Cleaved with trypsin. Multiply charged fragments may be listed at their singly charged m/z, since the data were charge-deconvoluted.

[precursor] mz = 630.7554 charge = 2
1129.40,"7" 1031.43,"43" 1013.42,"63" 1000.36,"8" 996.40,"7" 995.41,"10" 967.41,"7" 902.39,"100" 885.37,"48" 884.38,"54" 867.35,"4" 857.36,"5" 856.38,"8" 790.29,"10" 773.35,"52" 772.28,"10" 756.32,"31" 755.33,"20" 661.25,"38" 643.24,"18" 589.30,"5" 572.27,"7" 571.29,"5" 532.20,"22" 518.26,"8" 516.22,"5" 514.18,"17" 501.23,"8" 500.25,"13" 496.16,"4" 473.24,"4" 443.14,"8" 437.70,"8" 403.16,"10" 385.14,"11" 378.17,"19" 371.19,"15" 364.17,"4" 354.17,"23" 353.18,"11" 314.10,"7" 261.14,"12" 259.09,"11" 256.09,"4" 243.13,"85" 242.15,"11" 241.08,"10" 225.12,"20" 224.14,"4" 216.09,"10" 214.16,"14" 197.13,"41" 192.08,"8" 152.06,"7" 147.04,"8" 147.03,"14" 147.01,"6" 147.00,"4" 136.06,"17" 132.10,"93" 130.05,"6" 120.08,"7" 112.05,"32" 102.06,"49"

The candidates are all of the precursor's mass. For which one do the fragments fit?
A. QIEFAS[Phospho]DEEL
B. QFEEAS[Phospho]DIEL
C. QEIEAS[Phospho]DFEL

Answer: A
How many b and y ions match? 8 for A, 4 for B and 5 for C.

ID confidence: firm, 99%
Identified fragments:
132.10 y1
261.14 y2
242.15 b2
371.19 b3
518.26 b4
589.30 b5
1000.36 b8
1129.40 b9
243.13 y2-H2O
224.14 b2-H2O
225.12 b2-NH3
353.18 b3-H2O
354.17 b3-NH3
500.25 b4-H2O
501.23 b4-NH3
571.29 b5-H2O
572.27 b5-NH3
773.35 b7-H3PO4
902.39 b8-H3PO4
1031.43 b9-H3PO4
214.16 a2
241.08 internal EE-H2O
259.09 internal EE
102.06 immonium E
120.08 immonium F